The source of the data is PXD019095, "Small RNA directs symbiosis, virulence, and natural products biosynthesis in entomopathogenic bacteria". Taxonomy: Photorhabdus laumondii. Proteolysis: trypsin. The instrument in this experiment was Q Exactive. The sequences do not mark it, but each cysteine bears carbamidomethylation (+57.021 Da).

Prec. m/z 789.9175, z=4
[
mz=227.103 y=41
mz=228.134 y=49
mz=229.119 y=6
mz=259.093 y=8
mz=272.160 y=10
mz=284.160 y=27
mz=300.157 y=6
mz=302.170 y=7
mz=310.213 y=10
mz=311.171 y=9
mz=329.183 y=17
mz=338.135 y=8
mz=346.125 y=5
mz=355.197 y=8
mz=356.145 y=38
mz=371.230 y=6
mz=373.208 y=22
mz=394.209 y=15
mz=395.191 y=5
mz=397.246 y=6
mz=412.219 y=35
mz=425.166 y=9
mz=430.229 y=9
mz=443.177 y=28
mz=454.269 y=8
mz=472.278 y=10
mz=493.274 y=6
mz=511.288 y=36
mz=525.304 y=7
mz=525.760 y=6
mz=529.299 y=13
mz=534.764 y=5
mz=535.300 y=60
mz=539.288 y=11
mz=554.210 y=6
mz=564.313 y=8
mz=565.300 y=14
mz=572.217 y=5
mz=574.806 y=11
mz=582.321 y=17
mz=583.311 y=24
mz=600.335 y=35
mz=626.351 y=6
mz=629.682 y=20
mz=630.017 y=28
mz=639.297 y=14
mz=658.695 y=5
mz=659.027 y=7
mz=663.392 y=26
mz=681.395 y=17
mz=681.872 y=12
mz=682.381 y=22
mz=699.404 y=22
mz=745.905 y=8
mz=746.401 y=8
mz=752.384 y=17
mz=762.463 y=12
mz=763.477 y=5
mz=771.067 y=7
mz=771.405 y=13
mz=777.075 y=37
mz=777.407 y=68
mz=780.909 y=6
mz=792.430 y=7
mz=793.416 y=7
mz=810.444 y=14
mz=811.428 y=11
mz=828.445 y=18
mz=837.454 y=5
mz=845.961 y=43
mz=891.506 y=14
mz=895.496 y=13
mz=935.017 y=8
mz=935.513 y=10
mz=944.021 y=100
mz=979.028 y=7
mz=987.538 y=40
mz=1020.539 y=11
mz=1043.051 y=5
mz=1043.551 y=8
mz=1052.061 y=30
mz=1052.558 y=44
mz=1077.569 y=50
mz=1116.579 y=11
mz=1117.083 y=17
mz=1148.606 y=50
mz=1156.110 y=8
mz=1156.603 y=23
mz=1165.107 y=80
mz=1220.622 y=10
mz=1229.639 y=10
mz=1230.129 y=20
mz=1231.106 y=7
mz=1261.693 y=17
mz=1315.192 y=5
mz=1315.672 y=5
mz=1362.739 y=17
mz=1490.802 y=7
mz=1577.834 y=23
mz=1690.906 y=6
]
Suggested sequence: NITTVAVEPEESPVISQTLAGEEVKPGPHK
Estimated probability: 99%
Alternatives: none
Precursor error: +1.9 ppm | Share of listed intensity explained: 91% | Bond coverage: 24 of 29 | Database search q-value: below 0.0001 | From protein: Cysteine synthase (cysK, A0A6L9JIC4) | Species: Photorhabdus laumondii | Measured neutral mass: 3155.641 Da | Stretches of unproven order: N1-I2, P26-K30
Fragment ions: [(227.103, "EP internal"), (228.134, "b2"), (229.119, "VE internal"), (259.093, "EE internal"), (272.160, "TVA internal"), (284.160, "SPV internal"), (300.157, "AVE internal"), (302.170, "TTV internal"), (310.213, "PVI internal"), (311.171, "b3-H2O"), (329.183, "b3"), (338.135, "EPE-H2O internal"), (346.125, "EES internal"), (356.145, "EPE internal"), (371.230, "TVAV internal"), (373.208, "TTVA internal"), (397.246, "SPVI internal"), (412.219, "b4-H2O"), (430.229, "b4"), (443.177, "PEES internal"), (454.269, "EVKP internal"), (511.288, "b5-H2O"), (525.304, "PVISQ internal"), (529.299, "b5"), (535.300, "y5"), (539.288, "y10 2+"), (564.313, "y16 3+"), (574.806, "y11 2+"), (582.321, "b6-H2O"), (583.311, "b6-NH3"), (600.335, "b6"), (626.351, "PVISQT internal"), (629.682, "y18 3+"), (630.017, "y18 3+ iso1"), (639.297, "PEESPV internal"), (658.695, "y19 3+"), (659.027, "y19 3+ iso1"), (663.392, "y6"), (681.395, "b7-H2O"), (681.872, "y13 2+"), (682.381, "b7-NH3"), (699.404, "b7"), (745.905, "y14 2+"), (746.401, "y14 2+ iso1"), (762.463, "y7"), (763.477, "y7 iso1"), (777.075, "y22 3+"), (777.407, "y22 3+ iso1"), (780.909, "y15-NH3 2+"), (810.444, "b8-H2O"), (811.428, "b8-NH3"), (828.445, "b8"), (837.454, "y16-NH3 2+"), (845.961, "y16 2+"), (891.506, "y8"), (895.496, "y17 2+"), (935.017, "y18-H2O 2+"), (935.513, "y18-NH3 2+"), (944.021, "y18 2+"), (979.028, "y19-NH3 2+"), (987.538, "y19 2+"), (1020.539, "y9"), (1043.051, "y20-H2O 2+"), (1043.551, "y20-NH3 2+"), (1052.061, "y20 2+"), (1052.558, "y20 2+ iso1"), (1077.569, "y10"), (1116.579, "y21 2+"), (1117.083, "y21 2+ iso1"), (1148.606, "y11"), (1156.110, "y22-H2O 2+"), (1156.603, "y22-NH3 2+"), (1165.107, "y22 2+"), (1220.622, "y23-H2O 2+"), (1229.639, "y23 2+"), (1230.129, "y23 2+ iso1"), (1261.693, "y12"), (1362.739, "y13"), (1490.802, "y14"), (1577.834, "y15"), (1690.906, "y16")]